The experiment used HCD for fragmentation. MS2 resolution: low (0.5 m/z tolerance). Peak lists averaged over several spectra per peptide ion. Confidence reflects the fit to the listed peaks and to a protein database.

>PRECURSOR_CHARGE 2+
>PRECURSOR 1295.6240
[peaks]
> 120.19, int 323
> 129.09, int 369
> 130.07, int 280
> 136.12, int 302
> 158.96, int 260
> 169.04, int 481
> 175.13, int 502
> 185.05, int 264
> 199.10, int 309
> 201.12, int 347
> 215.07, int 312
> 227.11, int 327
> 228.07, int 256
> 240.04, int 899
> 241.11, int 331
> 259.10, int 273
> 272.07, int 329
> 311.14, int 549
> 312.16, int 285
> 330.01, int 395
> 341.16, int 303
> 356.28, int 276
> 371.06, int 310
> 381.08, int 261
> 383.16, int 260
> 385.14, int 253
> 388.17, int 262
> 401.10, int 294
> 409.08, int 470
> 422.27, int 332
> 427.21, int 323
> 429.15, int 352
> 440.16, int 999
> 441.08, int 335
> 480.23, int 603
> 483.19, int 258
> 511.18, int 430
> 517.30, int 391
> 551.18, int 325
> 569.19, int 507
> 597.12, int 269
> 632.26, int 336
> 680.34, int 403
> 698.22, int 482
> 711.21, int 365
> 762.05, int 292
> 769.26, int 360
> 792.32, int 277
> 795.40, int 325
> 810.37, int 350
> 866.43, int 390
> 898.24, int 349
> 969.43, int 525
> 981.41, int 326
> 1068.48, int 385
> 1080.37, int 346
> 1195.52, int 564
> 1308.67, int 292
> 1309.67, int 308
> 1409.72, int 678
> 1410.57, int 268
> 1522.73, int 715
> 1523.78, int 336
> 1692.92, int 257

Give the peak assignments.
y14	1522.73
y13	1409.72
b5-H2O	480.23
y11	1195.52
b10	969.43
b6	569.19
b7	698.22
b4-H2O	409.08
b7-H2O	680.34
y5	517.30
y8	866.43
b11	1068.48
y1-H2O	129.09
b8	769.26
b9	898.24
y10	1080.37
y14 M+1	1523.78
y6	632.26
y9	981.41
b6-H2O	551.18
immonium F	120.19
b4	427.21
y14 2+	762.05
y12	1308.67
b3	356.28
b2	259.10
y13 M+1	1410.57
y4	388.17
y16	1692.92

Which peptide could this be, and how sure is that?
1. EEPAAAEAEAVLTLDVDSFDEAVAK, probability 0.99